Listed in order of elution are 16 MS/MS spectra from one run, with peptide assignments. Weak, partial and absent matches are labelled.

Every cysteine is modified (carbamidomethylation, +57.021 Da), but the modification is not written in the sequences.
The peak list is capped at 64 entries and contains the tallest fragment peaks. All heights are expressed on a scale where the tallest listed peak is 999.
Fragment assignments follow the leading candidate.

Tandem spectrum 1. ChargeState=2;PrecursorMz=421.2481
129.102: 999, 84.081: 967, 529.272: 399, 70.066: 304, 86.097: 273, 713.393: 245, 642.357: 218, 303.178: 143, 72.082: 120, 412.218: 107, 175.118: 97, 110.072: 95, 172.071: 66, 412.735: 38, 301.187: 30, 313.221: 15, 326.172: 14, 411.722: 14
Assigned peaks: 175.118 [y1 +R] | 303.178 [y2 +Q] | 529.272 [y4 +PE] | 642.357 [y5 +L] | 713.393 [y6 +A] | 313.221 [b3 +KAL] | 412.735 [parent-NH3²⁺] | 70.066 [immonium P] | 84.081 [immonium K-NH3] | 86.097 [immonium L/I]
Ranking: {"KALPEQR": "99%"}

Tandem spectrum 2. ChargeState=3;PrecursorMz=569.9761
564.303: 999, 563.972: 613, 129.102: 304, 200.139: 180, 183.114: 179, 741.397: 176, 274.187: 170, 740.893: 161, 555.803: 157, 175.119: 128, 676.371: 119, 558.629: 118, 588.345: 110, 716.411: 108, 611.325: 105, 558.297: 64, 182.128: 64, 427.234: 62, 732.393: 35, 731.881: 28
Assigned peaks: 175.119 [y1 +R] | 588.345 [y5] | 716.411 [y6 +Q] | 427.234 [y7²⁺ +H] | 555.803 [y9²⁺ +KE] | 676.371 [y11²⁺ +LQ] | 740.893 [y12²⁺ +E] | 731.881 [b12²⁺] | 611.325 [y10-NH3²⁺] | 200.139 [a2] | 563.972 [parent-H2O³⁺] | 564.303 [parent-NH3³⁺] | 741.397 [y12²⁺ M+1]
Ranking: {"QVELQKEHQQTLAR": "99%"}

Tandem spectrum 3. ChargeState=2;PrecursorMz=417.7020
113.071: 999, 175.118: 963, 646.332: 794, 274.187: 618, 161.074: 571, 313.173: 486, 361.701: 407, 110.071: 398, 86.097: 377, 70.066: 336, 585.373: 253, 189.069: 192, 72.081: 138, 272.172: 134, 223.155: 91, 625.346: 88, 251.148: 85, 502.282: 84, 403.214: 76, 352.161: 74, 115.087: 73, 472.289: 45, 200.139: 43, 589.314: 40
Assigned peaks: 175.118 [y1 +R] | 272.172 [y2 +P] | 403.214 [y3 +M] | 502.282 [y4 +V] | 589.314 [y5 +S] | 646.332 [y6 +G] | 189.069 [b2 +GM] | 161.074 [a2] | 70.066 [immonium P] | 72.081 [immonium V]
Ranking: {"GMGSVMPR": "99%"}

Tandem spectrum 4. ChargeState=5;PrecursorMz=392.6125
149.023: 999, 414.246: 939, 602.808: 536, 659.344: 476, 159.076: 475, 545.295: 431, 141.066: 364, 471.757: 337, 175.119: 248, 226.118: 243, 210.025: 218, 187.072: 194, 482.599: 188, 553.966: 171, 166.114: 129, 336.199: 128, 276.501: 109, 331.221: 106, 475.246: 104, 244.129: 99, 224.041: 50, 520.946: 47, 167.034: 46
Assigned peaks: 175.119 [y1 +R] | 331.221 [y2 +R] | 166.114 [y2²⁺] | 336.199 [y5²⁺ +KPD] | 414.246 [y7²⁺ +GV] | 276.501 [y7³⁺] | 471.757 [y8²⁺ +D] | 545.295 [y9²⁺ +F] | 602.808 [y10²⁺ +D] | 659.344 [y11²⁺ +I] | 482.599 [y12³⁺ +K] | 520.946 [y13³⁺ +D] | 553.966 [y14³⁺ +V] | 159.076 [internal GE-CO] | 187.072 [internal GE] | 244.129 [internal DK]
Ranking: {"LGEVDKIDFDGVKPDRR": "99%"}

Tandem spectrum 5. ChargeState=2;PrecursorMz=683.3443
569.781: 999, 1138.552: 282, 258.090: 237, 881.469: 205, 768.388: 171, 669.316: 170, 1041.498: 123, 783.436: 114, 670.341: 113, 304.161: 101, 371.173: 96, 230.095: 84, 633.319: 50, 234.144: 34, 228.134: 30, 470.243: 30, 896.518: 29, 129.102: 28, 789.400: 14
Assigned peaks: 234.144 [y2 +SK] | 669.316 [y6] | 768.388 [y7 +V] | 881.469 [y8 +L] | 1041.498 [y9 +C] | 1138.552 [y10 +P] | 569.781 [y10²⁺] | 228.134 [b3 +AGV] | 129.102 [y1-H2O] | 230.095 [internal PC-CO] | 258.090 [internal PC] | 371.173 [internal PCL] | 470.243 [internal VPCL]
Ranking: {"AGVPCLVSNSFSK": "99%"}

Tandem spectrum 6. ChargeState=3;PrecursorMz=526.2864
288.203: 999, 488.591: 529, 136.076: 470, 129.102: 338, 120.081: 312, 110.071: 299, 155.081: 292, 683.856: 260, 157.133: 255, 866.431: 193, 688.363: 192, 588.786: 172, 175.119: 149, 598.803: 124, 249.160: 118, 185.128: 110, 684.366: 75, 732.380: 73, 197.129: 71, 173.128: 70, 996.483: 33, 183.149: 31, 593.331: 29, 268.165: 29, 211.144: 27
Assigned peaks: 175.119 [y1 +R] | 288.203 [y2 +L] | 688.363 [y6] | 996.483 [y9 +NGH] | 598.803 [y11²⁺ +TV] | 683.856 [y13²⁺ +GL] | 732.380 [y14²⁺ +P] | 488.591 [y14³⁺] | 211.144 [b2 +IP] | 268.165 [b3 +G] | 183.149 [a2] | 155.081 [internal PG] | 110.071 [immonium H]
Ranking: {"IPGLTVNGHGDLDLR": "99%"}

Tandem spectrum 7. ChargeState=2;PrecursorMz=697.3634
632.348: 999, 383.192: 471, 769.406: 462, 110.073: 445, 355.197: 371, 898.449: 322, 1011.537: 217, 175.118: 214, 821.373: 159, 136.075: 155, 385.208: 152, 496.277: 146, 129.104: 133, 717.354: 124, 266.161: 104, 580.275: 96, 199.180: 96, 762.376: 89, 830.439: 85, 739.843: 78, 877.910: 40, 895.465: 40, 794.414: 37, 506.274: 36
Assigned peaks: 175.118 [y1 +R] | 632.348 [y5] | 769.406 [y6 +H] | 385.208 [y6²⁺] | 898.449 [y7 +E] | 1011.537 [y8 +L] | 506.274 [y8²⁺] | 383.192 [b4] | 496.277 [b5 +L] | 762.376 [b7 +EH] | 355.197 [a4] | 110.073 [immonium H]
Ranking: {"[-17.0265]-QSAILEHPVFNR": "90%"}

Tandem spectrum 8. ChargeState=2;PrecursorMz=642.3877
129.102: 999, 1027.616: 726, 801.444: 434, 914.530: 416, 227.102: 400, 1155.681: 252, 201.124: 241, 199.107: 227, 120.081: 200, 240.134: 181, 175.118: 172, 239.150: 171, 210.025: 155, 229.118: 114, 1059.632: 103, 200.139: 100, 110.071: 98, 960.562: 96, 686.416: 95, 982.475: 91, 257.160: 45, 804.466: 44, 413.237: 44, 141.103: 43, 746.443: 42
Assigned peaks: 175.118 [y1 +R] | 686.416 [y6] | 801.444 [y7 +D] | 914.530 [y8 +I] | 1027.616 [y9 +L] | 1155.681 [y10 +Q] | 257.160 [b2 +KQ] | 239.150 [b2-H2O] | 240.134 [b2-NH3] | 201.124 [internal ID-CO] | 229.118 [internal ID] | 413.237 [internal ELVA]
Ranking: {"KQLIDELVAVR": "99%"}

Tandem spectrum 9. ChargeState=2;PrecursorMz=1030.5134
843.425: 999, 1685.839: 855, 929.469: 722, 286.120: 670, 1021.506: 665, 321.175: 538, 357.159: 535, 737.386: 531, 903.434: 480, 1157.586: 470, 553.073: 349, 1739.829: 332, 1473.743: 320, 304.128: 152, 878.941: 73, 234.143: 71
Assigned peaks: 234.143 [y2 +SK] | 321.175 [y3 +S] | 903.434 [y8] | 1473.743 [y13] | 737.386 [y13²⁺] | 1685.839 [y15 +PD] | 843.425 [y15²⁺] | 878.941 [y16²⁺ +A] | 929.469 [y17²⁺ +T] | 304.128 [b3 +AMT] | 1157.586 [b11] | 1739.829 [b16] | 286.120 [b3-H2O] | 357.159 [b4-H2O] | 1021.506 [parent-H2O²⁺]
Ranking: {"AMTAPDGMIRIPLNEESSK": "90%"}

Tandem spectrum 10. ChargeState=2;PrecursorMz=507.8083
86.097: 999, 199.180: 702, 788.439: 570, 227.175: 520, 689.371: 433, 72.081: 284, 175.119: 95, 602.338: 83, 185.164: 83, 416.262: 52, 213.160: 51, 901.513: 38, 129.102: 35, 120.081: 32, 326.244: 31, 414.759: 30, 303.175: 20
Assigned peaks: 175.119 [y1 +R] | 303.175 [y2 +Q] | 416.262 [y3 +L] | 602.338 [y4 +W] | 689.371 [y5 +S] | 788.439 [y6 +V] | 901.513 [y7 +L] | 227.175 [b2 +LL] | 326.244 [b3 +V] | 199.180 [a2] | 185.164 [internal LV-CO] | 213.160 [internal LV] | 72.081 [immonium V] | 86.097 [immonium L/I]
Ranking: {"LLVSWLQR": "99%"}

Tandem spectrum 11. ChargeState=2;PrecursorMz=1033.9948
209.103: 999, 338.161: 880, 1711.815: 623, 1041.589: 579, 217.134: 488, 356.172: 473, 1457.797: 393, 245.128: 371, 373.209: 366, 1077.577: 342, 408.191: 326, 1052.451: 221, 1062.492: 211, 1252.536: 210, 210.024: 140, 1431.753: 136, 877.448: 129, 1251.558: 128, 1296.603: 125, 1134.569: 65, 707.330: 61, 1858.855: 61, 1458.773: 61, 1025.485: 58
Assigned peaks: 373.209 [y3 +PEK] | 707.330 [y6 +GYN] | 877.448 [y8 +GI] | 1077.577 [y10 +SI] | 1134.569 [y11 +G] | 1711.815 [y15] | 1858.855 [y16 +F] | 209.103 [b2 +HA] | 356.172 [b3 +F] | 338.161 [b3-H2O] | 1025.485 [parent-NH3²⁺] | 217.134 [internal FP-CO] | 245.128 [internal FP] | 408.191 [internal FPY]
Ranking: {"HAFPYMWGSIGIGYNPEK": "90%"}

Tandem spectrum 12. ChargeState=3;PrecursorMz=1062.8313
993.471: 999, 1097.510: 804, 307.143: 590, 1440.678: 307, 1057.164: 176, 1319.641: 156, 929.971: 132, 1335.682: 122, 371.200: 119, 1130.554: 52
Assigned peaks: 307.143 [y2 +CK] | 1097.510 [y18²⁺] | 371.200 [b3 +RVD] | 993.471 [b9] | 929.971 [b17²⁺] | 1440.678 [b25²⁺] | 1057.164 [parent-NH3³⁺]
Ranking: {"RVDAVHAEDPEALIRADMLEEFEQDCK": "60%", "something unlisted": "40%"}

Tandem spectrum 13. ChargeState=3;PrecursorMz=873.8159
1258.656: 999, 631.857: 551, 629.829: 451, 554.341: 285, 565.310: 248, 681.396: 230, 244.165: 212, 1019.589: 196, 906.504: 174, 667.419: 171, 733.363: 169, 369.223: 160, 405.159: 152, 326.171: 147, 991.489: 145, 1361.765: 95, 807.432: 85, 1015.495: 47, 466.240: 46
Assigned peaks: 244.165 [y2 +PK] | 991.489 [y8] | 1258.656 [y11 +PGI] | 629.829 [y11²⁺] | 466.240 [b5] | 565.310 [b6 +V] | 807.432 [b8 +IE] | 906.504 [b9 +V] | 1019.589 [b10 +L] | 631.857 [b12²⁺ +KD] | 1361.765 [b13 +V] | 681.396 [b13²⁺]
Ranking: {"SGLAHVIEVLKDVPGISFTHFQPK": "90%"}

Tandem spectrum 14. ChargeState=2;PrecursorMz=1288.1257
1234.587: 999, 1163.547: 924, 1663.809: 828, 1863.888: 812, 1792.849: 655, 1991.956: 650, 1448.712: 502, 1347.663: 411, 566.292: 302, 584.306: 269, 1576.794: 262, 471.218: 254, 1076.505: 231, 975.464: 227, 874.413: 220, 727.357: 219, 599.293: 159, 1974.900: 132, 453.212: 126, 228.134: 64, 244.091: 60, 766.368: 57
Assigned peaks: 599.293 [y4] | 727.357 [y5 +Q] | 874.413 [y6 +F] | 975.464 [y7 +T] | 1076.505 [y8 +T] | 1163.547 [y9 +S] | 1234.587 [y10 +A] | 1347.663 [y11 +L] | 1448.712 [y12 +T] | 1576.794 [y13 +Q] | 1663.809 [y14 +S] | 1792.849 [y15 +E] | 1863.888 [y16 +A] | 1991.956 [y17 +Q] | 244.091 [b2 +EN] | 471.218 [b4 +LN] | 584.306 [b5 +I] | 1974.900 [y17-NH3] | 453.212 [b4-H2O] | 566.292 [b5-H2O] | 766.368 [b7-NH3] | 228.134 [internal NL]
Ranking: {"ENLNIQAESQTLASTTFQNYFR": "99%"}

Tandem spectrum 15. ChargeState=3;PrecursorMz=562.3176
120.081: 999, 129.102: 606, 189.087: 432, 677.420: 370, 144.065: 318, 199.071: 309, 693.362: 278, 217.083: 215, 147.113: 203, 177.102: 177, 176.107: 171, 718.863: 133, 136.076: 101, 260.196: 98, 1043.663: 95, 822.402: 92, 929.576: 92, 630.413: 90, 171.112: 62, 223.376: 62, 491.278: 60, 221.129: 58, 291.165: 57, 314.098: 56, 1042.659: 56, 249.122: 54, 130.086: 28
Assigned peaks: 147.113 [y1 +K] | 260.196 [y2 +L] | 630.413 [y5 +LEK] | 929.576 [y8 +EAV] | 1042.659 [y9 +L] | 677.420 [y12²⁺ +PTI] | 217.083 [b2 +DT] | 129.102 [y1-H2O] | 130.086 [y1-NH3] | 199.071 [b2-H2O] | 314.098 [b3-H2O] | 189.087 [a2]
Ranking: {"DTDPTILEAVLEKLK": "99%"}

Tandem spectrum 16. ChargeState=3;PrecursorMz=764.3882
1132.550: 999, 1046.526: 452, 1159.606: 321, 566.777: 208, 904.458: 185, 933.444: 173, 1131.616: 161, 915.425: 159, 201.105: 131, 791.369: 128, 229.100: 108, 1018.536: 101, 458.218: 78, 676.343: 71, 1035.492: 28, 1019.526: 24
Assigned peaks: 676.343 [y5] | 791.369 [y6 +D] | 904.458 [y7 +L] | 1035.492 [y8 +M] | 1132.550 [y9 +P] | 566.777 [y9²⁺] | 933.444 [b9] | 1046.526 [b10 +L] | 1159.606 [b11 +I] | 915.425 [b9-H2O] | 458.218 [b9-H2O²⁺] | 1018.536 [a10] | 1131.616 [a11] | 201.105 [internal PM-CO] | 229.100 [internal PM]
Ranking: {"RFGLEGGESLIPMLDEMIQR": "90%"}

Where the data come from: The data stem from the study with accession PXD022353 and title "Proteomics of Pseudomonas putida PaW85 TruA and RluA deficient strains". Origin (species): Pseudomonas putida KT2440. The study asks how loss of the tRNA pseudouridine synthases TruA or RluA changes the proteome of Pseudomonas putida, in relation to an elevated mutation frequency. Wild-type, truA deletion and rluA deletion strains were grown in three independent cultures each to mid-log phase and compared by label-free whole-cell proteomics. Sample details: strain: PaW85 (KT2440 isogenic); material: whole cells; genotype: truA deletion; medium: M9 glucose + casamino acids; time: mid-log phase. Digestion of the proteins employed trypsin. Acquired on LTQ Orbitrap XL.